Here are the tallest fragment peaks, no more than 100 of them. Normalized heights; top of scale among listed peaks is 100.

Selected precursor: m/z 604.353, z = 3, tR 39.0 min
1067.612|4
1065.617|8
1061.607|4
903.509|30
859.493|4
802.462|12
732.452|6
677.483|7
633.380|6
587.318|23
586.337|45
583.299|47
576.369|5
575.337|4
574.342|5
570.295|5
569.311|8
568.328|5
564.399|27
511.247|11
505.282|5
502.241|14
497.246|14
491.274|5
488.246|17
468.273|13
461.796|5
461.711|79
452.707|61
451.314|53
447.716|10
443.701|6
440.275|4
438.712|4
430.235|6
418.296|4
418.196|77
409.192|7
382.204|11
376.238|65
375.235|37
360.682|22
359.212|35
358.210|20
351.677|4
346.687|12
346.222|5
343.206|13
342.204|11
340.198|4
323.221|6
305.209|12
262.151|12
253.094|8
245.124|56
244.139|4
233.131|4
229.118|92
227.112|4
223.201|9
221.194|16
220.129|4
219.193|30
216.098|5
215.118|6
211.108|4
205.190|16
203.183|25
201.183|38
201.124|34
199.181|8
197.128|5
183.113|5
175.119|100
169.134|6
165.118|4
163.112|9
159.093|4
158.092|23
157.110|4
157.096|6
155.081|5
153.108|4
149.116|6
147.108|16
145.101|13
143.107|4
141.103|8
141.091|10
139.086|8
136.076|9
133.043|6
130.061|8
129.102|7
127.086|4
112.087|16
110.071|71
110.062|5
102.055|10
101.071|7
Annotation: y1 (451.314), y2 (564.399), y3 (677.483), b1 (468.273), b2 (583.299), b3++ (360.682), b4++ (418.196), b5++ (461.711), b6++ (511.247), b3-H2O++ (351.677), b4-H2O++ (409.192), b5-H2O++ (452.707), b6-H2O++ (502.241), a1 (440.275), imm. H (110.071), imm. Y (136.076), cleaved tag (305.209)
Candidate sequences:
#1 (itraq8)-YDHN(deam)SVLLIK(itraq8) (confident, 99%)
Formula: C69[13C]14H135N19[15N]2O23; Monoisotopic mass: 1810.0450 Da; Explained intensity: 31%; Observed mass: 1810.037 Da

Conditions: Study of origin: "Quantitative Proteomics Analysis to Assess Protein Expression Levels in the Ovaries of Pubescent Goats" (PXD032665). Species of origin: Capra hircus. Digestion of the proteins employed trypsin. Acquisition instrument: Q Exactive HF.